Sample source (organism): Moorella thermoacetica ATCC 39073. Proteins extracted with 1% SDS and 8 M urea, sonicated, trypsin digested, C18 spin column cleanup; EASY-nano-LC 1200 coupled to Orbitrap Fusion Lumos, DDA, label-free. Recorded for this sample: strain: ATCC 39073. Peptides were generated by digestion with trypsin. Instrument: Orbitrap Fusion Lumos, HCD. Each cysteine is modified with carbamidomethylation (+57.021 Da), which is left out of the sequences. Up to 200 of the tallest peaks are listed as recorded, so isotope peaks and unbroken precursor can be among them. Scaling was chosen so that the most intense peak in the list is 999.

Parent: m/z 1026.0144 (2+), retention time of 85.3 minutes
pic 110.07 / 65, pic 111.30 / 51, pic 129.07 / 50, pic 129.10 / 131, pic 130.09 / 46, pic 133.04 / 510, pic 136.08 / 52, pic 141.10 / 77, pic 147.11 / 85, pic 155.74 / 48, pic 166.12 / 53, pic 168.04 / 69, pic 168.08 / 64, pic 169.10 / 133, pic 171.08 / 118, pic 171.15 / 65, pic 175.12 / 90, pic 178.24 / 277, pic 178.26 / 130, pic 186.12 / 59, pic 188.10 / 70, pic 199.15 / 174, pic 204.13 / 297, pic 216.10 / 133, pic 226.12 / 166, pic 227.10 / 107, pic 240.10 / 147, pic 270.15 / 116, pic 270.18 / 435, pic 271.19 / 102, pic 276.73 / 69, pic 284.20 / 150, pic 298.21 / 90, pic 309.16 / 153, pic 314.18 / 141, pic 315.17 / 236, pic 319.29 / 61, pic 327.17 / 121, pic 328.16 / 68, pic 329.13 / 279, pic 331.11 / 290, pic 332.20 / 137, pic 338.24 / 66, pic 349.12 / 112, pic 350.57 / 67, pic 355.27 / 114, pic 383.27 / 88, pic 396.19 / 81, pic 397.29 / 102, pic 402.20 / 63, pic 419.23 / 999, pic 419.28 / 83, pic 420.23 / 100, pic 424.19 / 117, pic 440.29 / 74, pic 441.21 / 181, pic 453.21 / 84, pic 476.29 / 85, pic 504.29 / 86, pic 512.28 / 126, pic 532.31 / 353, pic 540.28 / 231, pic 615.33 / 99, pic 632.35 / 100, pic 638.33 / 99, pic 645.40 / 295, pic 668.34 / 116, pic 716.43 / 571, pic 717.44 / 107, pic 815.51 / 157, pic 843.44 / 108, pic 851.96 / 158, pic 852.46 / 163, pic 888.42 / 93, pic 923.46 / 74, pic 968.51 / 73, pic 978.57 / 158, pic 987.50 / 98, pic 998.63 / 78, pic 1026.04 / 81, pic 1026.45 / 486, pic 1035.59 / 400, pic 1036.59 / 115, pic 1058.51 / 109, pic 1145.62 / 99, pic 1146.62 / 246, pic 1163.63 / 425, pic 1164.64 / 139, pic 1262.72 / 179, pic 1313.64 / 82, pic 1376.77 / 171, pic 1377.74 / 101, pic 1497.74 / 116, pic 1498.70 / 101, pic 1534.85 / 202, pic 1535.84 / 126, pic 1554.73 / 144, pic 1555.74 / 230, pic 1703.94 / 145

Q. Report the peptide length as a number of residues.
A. Its length is 20 residues.

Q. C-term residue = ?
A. K, that is, lysine.

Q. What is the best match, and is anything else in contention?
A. {"STCPAGTNVQGYVALISQGK": 0.99}

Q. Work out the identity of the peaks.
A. AG internal at 129.07; y1-H2O at 129.10; y1-NH3 at 130.09; immonium C(cam) at 133.04; immonium Y at 136.08; PA-CO internal at 141.10; y1 at 147.11; PA internal at 169.10; b2-H2O at 171.08; y2-H2O at 186.12; TN-CO internal at 188.10; y2 at 204.13; TN internal at 216.10; PAG internal at 226.12; VAL internal at 284.20; ALI internal at 298.21; y3-H2O at 314.18; y3-NH3 at 315.17; PAGT internal at 327.17; b3-H2O at 331.11; y3 at 332.20; b3 at 349.12; y4-NH3 at 402.20; y4 at 419.23; y4 13C at 420.23; PAGTN internal at 441.21; y5 at 532.31; PAGTNV internal at 540.28; y6 at 645.40; y7 at 716.43; y7 13C at 717.44; y8 at 815.51; y17-NH3^2 at 843.44; y17^2 at 851.96; y17^2 13C at 852.46; y18-NH3^2 at 923.46; y9 at 978.57; y10 at 1035.59; y10 13C at 1036.59; y11-H2O at 1145.62; y11-NH3 at 1146.62; y11 at 1163.63; y11 13C at 1164.64; y12 at 1262.72; y13 at 1376.77; y15 at 1534.85

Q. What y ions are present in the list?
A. y1, y2, y3, y4, y5, y6, y7, y8, y9, y10, y11, y12, y13, y15 and y17.

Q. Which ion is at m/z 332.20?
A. You are looking at y3 at m/z 332.20, which corresponds to the last 3 residues (QGK), charge 1+.